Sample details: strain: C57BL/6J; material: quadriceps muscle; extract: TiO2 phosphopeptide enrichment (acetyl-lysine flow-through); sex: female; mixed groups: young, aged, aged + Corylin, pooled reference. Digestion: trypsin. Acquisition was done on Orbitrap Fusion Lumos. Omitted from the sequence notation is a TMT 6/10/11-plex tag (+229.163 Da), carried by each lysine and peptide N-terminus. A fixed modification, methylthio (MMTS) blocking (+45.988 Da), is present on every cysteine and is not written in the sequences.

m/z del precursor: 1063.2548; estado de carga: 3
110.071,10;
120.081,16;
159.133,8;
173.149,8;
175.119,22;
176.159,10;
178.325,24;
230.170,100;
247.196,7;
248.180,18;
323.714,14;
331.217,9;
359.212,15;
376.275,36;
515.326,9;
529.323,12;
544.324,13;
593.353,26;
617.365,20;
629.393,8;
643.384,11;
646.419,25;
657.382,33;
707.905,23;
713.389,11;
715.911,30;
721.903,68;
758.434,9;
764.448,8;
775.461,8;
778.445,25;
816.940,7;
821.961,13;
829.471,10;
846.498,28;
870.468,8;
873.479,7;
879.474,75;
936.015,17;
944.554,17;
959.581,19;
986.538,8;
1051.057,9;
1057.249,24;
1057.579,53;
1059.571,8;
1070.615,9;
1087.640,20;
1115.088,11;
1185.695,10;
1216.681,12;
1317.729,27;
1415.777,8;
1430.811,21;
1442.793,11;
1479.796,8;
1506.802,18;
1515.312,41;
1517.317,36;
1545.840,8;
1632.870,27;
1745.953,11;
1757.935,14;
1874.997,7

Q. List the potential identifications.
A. ENKNLQQEISDLTEQIAEGGKR (0.99)

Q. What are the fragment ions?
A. 175.119 y_1+, 230.170 cleaved tag, 323.714 y_4++, 331.217 a_1+, 359.212 b_1+, 529.323 b_5++, 544.324 y_8++, 593.353 b_6++, 629.393 y_4-NH3+, 646.419 y_4+, 657.382 b_7++, 713.389 b_8-NH3++, 715.911 y_11++, 721.903 b_8++, 758.434 y_5-NH3+, 775.461 y_5+, 778.445 b_9++, 816.940 y_13++, 821.961 b_10++, 829.471 y_6-NH3+, 846.498 y_6+, 870.468 b_11-H2O++, 873.479 y_14++, 879.474 b_11++, 936.015 b_12++, 944.554 b_4+, 959.581 y_7+, 986.538 b_13++, 1051.057 b_14++, 1057.249 precursor-H2O+++, 1057.579 precursor-NH3+++, 1070.615 y_8-NH3+, 1087.640 y_8+, 1115.088 b_15++, 1185.695 b_6+, 1216.681 y_9+, 1317.729 y_10+, 1430.811 y_11+, 1442.793 b_8+, 1545.840 y_12+, 1632.870 y_13+, 1745.953 y_14+, 1757.935 b_11+, 1874.997 y_15+

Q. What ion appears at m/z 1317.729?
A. Assignment for m/z 1317.729: y_10+, i.e. the last 10 residues (TEQIAEGGKR), charge 1+.

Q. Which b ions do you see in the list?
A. b1, b4, b5, b6, b7, b8, b9, b10, b11, b12, b13, b14 and b15.

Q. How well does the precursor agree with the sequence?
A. Compared with the calculated m/z (1063.2557), the error amounts to -0.9 ppm.

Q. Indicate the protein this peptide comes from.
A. Myosin-2 (Myh2, G3UW82), residues 1508 to 1529; the same sequence is also encoded elsewhere (other genes: 1).